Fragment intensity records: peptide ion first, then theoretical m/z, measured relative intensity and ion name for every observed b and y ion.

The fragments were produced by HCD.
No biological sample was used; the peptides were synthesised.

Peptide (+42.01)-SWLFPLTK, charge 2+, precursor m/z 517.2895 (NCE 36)
147.113 10 y1
248.160 37 y2
316.129 19 b2
361.245 10 y3
429.213 10 b3
458.297 100 y4
605.366 87 y5
718.450 44 y6
904.529 3 y7

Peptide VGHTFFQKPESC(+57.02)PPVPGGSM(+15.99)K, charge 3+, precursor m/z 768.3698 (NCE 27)
147.113 5 y1
294.156 45 b3
395.204 26 b4
443.229 67 y9^2
521.777 5 b9^2
542.272 17 b5
592.276 100 y6
679.808 14 y13^2
689.341 29 b6
691.344 5 y7
709.830 31 b12^2
743.855 12 y14^2
758.356 12 b13^2
788.397 29 y8
806.882 10 b14^2
807.884 7 y15^2
817.399 29 b7
856.417 31 b15^2
881.419 14 y16^2
885.450 88 y9
945.494 14 b8
954.953 29 y17^2
1005.477 43 y18^2
1045.480 10 y10
1132.513 7 y11
1261.555 5 y12
1358.608 19 y13
1418.652 24 b12

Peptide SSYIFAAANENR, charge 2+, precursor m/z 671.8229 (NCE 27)
175.071 2 b2
175.119 2 y1
289.162 5 y2
338.135 32 b3
418.204 2 y3
446.717 3 y8^2
451.219 13 b4
532.247 12 y4
598.287 4 b5
603.284 25 y5
669.324 3 b6
674.322 40 y6
740.361 1 b7
745.359 54 y7
892.427 100 y8
1005.511 19 y9
1168.575 3 y10

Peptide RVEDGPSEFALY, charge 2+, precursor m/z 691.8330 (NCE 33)
182.081 20 y1
295.165 23 y2
327.664 4 b6^2
385.219 3 b3
435.701 3 b8^2
500.246 31 b4
509.235 4 b9^2
544.754 2 b10^2
557.268 10 b5
741.353 7 b7
870.395 100 b8
1017.464 26 b9
1088.501 81 b10
1201.585 9 b11

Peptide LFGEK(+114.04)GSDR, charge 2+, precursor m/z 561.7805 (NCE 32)
175.119 10 y1
261.160 16 b2
290.146 1 y2
318.181 4 b3
338.672 5 y5^2
377.178 3 y3
403.194 7 y6^2
431.704 15 y7^2
434.199 27 y4
447.224 1 b4
505.239 33 y8^2
676.337 22 y5
689.362 1 b5
805.380 11 y6
862.401 100 y7
1009.470 18 y8

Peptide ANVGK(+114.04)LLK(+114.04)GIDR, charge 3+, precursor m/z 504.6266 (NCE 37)
175.119 30 y1
186.087 57 b2
285.156 4 b3
290.146 13 y2
351.698 7 y5^2
403.230 8 y3
408.240 4 y6^2
460.251 100 y4
464.782 2 y7^2
584.315 2 b5
585.851 12 y8^2
614.362 9 y9^2
663.896 3 y10^2
669.380 2 b11^2
697.399 2 b6
702.389 55 y5
810.483 1 b7
815.473 49 y6
928.557 48 y7
1170.695 2 y8
1227.717 4 y9

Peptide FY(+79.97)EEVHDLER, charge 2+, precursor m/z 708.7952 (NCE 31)
175.119 56 y1
304.162 8 y2
391.105 56 b2
417.246 40 y3
513.746 11 y8^2
520.148 29 b3
532.273 42 y4
635.261 35 y9^2
649.191 44 b4
669.331 100 y5
768.400 45 y6
897.442 12 y7
1026.485 45 y8